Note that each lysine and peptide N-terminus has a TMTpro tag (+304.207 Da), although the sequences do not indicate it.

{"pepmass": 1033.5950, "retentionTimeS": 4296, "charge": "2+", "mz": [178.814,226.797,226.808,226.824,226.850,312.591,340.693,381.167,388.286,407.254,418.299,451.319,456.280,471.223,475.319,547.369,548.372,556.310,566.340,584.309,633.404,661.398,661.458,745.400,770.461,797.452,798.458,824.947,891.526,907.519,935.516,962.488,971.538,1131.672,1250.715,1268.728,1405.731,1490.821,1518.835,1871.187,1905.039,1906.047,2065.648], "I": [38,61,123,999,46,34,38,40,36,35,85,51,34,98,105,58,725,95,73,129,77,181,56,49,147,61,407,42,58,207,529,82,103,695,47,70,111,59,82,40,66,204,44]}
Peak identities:
- y1, 451.32
- y2, 548.37
- y3, 661.46
- y7, 1131.67
- y7²⁺, 566.34
- y8, 1268.73
- y11²⁺, 824.95
- b1, 418.30
- b2, 475.32
- b3, 661.40
- b4, 798.46
- b5, 935.52
- b9, 1405.73
- y8-H2O, 1250.72
- b7-H2O²⁺, 556.31
- a3, 633.40
- a4, 770.46
- a5, 907.52
- int. GWH, 381.17
- int. PPFE, 471.22
- int. PPFEI, 584.31
Top hit: LGWHHPPFEIPK
Assignment confidence: 0.99
Calculated monoisotopic mass: 2065.1758 Da
Precursor error: -0.2 ppm
Explained intensity: 63%
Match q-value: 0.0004

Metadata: Proteins were digested with trypsin. MS used: Orbitrap Fusion Lumos.